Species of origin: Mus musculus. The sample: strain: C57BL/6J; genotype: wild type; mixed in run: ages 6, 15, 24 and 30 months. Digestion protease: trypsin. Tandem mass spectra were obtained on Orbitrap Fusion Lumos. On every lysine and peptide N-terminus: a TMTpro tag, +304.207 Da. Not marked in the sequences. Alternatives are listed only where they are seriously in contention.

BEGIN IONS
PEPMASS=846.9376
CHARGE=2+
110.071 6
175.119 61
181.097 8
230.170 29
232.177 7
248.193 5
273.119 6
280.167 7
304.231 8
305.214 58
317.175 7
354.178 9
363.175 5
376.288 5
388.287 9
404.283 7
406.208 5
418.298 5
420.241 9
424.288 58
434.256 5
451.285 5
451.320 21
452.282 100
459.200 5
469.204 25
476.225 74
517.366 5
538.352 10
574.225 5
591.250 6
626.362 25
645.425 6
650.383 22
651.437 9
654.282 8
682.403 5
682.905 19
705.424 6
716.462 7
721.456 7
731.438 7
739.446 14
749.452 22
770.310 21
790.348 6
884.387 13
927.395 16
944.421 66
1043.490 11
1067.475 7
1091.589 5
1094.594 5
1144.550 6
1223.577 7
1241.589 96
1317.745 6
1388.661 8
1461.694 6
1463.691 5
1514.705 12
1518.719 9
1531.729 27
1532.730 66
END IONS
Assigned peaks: y1 +R (175.119), y3 +WD (476.225), y4 +D (591.250), y6 +AQ (790.348), y8 +PG (944.421), y9 +V (1043.490), y11 +PT (1241.589), b1 +F (452.282), b3 +PT (650.383), b4 +V (749.452), y2-17 (273.119), y3-17 (459.200), y4-17 (574.225), y8-17 (927.395), y11-18 (1223.577), b4-18 (731.438), a1 (424.288), a4 (721.456), internal PGAQ (354.178), internal PGAQD (469.204), intact tag (305.214)
First choice: FPTVPGAQDWDR
Probability correct: 99%
Elemental formula: C71[13C]7H114N18[15N]2O22 | Calculated monoisotopic mass: 1691.8592 Da | Explained intensity: 59% | Backbone bonds with an ion: 7 of 11 | Organism: Mus musculus